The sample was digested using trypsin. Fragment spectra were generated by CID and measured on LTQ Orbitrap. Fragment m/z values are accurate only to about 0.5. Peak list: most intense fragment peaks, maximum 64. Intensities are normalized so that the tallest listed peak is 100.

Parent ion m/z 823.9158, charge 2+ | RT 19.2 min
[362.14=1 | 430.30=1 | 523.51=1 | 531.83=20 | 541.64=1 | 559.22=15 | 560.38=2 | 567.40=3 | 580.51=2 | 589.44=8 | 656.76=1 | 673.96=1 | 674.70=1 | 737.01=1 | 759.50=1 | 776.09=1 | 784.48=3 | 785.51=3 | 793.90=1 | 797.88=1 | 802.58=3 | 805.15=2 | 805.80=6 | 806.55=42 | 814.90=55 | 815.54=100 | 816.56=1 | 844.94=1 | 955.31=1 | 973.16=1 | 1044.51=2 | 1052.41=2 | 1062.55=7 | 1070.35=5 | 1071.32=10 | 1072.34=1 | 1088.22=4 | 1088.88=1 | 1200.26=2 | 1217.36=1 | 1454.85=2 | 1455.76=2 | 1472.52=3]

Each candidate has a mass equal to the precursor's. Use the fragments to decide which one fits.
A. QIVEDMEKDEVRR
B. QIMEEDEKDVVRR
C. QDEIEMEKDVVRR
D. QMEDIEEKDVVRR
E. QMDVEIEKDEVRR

The answer is QIVEDMEKDEVRR, option A.

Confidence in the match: 99%
Annotation: 814.90 is precursor-H2O++ | 531.83 is y8++ | 559.22 is y4+ | 1071.32 is b9-NH3+ | 589.44 is y9++ | 1062.55 is y8+ | 1070.35 is b9-H2O+ | 1088.22 is b9+ | 802.58 is y6+ | 567.40 is b5-H2O+ | 784.48 is y6-H2O+ | 1472.52 is b12+ | 1454.85 is b12-H2O+ | 1200.26 is b10-NH3+ | 1044.51 is y8-H2O+ | 560.38 is y4+ 13C | 1455.76 is b12-H2O+ 13C | 1072.34 is b9-NH3+ 13C